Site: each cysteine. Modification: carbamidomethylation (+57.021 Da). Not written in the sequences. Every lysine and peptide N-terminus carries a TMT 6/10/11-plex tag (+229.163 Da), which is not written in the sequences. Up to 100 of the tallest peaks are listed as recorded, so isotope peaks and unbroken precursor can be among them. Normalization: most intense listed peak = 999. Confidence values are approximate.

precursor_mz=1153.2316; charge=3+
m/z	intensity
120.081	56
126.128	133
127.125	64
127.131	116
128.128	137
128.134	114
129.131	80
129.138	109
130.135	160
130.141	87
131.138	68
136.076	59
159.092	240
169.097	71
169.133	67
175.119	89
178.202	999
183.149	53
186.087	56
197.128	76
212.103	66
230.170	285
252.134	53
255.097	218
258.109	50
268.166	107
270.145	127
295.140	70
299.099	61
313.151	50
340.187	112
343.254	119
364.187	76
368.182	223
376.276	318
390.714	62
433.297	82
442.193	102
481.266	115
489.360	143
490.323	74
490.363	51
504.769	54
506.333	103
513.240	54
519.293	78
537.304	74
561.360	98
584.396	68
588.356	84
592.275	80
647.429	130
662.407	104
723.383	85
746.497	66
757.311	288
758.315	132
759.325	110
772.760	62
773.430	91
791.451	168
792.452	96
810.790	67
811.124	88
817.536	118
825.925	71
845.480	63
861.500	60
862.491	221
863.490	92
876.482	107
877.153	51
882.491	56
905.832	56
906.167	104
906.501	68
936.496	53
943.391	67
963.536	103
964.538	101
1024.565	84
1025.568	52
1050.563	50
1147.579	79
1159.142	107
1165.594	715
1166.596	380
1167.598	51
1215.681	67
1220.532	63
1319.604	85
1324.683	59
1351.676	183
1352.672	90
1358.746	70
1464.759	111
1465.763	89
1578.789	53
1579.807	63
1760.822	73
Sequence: LFATEATSDWLNANNVPATPVAWPSQEGQN, probability 90%
Monoisotopic mass: 3456.6789 Da; Bond coverage: 12 of 29; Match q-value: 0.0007; From protein: Carbamoyl-phosphate synthase [ammonia], mitochondrial (Cps1, Q8C196); Residues: 1388-1417; Protein's organism: Mus musculus; Stretches of unproven order: A13-N30
Peak identities: 343.254 b(1), 490.323 b(2), 561.360 b(3), 662.407 b(4), 791.451 b(5), 862.491 b(6), 963.536 b(7), 1050.563 b(8), 1165.594 b(9), 1351.676 b(10), 1464.759 b(11), 1578.789 b(12), 252.134 int(PAT-H2O), 268.166 int(VPA), 270.145 int(PAT), 295.140 int(PSQ-H2O), 313.151 int(PSQ), 442.193 int(PSQE), 537.304 int(PATPVA), 120.081 immonium F, 159.092 immonium W, 230.170 cleaved tag, 126.128 reporter ion, 127.125 reporter ion, 127.131 reporter ion, 128.128 reporter ion, 128.134 reporter ion, 129.131 reporter ion, 129.138 reporter ion, 130.135 reporter ion, 130.141 reporter ion, 131.138 reporter ion, 792.452 b(5) M+1, 863.490 b(6) M+1, 964.538 b(7) M+1, 1166.596 b(9) M+1, 1167.598 b(9) M+2, 1352.672 b(10) M+1, 1465.763 b(11) M+1

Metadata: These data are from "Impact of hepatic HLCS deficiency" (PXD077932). organism=Mus musculus. Conditions of this sample: run type: fraction series; material: liver; genotype: Hlcs floxed; time: 24 h fasted; tmt mix: eGFP-injected control and iCre-injected Hlcs liver knockout; fraction: 8. The digestion used trypsin. Instrument and fragmentation method: Orbitrap Fusion Lumos, HCD.